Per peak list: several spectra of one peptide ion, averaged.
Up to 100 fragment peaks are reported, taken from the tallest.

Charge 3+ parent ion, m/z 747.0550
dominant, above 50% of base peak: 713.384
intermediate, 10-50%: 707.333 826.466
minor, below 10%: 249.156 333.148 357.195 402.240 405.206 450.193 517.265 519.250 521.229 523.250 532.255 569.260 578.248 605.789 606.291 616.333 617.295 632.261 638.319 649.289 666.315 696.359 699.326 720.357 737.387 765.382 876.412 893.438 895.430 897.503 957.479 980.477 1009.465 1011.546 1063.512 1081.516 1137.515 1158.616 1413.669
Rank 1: YLQNFVQSTFNALPVDQVR (0.99)
Mods: none; Bonds covered: 14 of 18; Protein: Phosphoglucomutase, cytoplasmic 1 (P93804); Stretches of unproven order: Y1-Q3, Q17-R19
Identified fragments:
ion	m/z
a2	249.16
int FNA	333.15
y6(2+)	357.20
y3	402.24
b3	405.21
int STFN	450.19
y4	517.27
b4	519.25
y5	616.33
a5	638.32
b5-NH3	649.29
b5	666.32
y6-NH3	696.36
y6	713.38
a6	737.39
b6	765.38
y7	826.47
b7-NH3	876.41
b7	893.44
y8	897.50
b8	980.48
y9	1011.55
b9-H2O	1063.51
b9	1081.52
y10	1158.62
b12	1413.67

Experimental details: The sample comes from Zea mays. Acquired with CID fragmentation.